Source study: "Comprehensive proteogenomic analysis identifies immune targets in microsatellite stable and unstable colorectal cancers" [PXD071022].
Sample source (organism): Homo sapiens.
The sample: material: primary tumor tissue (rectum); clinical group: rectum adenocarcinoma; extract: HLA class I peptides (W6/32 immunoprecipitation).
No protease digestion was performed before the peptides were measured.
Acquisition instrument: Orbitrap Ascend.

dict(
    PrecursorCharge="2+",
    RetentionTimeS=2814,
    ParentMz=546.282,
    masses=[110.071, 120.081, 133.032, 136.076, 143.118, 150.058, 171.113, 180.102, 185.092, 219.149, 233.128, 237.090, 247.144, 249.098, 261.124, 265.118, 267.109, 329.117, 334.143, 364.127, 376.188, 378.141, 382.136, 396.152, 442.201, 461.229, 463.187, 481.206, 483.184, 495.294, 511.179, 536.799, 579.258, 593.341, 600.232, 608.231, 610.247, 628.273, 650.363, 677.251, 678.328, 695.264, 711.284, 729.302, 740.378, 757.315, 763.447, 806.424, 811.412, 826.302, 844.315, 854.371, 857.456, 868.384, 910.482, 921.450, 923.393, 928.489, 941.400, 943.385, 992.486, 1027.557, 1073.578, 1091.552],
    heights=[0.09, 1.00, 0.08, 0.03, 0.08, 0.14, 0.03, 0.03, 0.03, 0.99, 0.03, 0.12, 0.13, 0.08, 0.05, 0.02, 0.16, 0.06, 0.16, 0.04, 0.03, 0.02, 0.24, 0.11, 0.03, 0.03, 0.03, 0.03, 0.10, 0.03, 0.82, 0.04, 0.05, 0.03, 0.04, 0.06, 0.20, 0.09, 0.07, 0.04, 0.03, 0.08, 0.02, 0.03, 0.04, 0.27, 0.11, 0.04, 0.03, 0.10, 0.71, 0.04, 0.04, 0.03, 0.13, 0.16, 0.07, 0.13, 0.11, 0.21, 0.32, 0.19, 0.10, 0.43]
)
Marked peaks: 329.117 -> y2+ | 442.201 -> y3+ | 579.258 -> y4+ | 678.328 -> y5+ | 806.424 -> y6+ | 921.450 -> y7+ | 461.229 -> y7++ | 992.486 -> y8+ | 171.113 -> b2+ | 650.363 -> b6+ | 763.447 -> b7+ | 910.482 -> b8+ | 265.118 -> y2-CH4SO+ | 857.456 -> y7-CH4SO+ | 928.489 -> y8-CH4SO+ | 495.294 -> b5-H2O+ | 143.118 -> a2+ | 1091.552 -> precursor+ | 110.071 -> Imm-H | 136.076 -> Imm-Y
Match: VADKVHLM[+15.9949]Y (strong, 90%)
PTMs: oxidation on M8
Theoretical neutral mass: 1090.5481 Da
Explained intensity: 21%
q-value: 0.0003
Protein match: E3 ubiquitin/ISG15 ligase TRIM25 (TRIM25, Q14258)
Species: Homo sapiens
Neutral mass: 1090.549 Da
Order taken from the database: none
Looks chimeric with: FVDEHEPSM, 2+, precursor 545.73. Ions: 150.058 -> y1+ | 237.090 -> y2+ | 247.144 -> b2+ | 334.143 -> y3+ | 463.187 -> y4+ | 628.273 -> b5+ | 757.315 -> b6+ | 844.315 -> y7+ | 854.371 -> b7+ | 941.400 -> b8+ | 943.385 -> y8+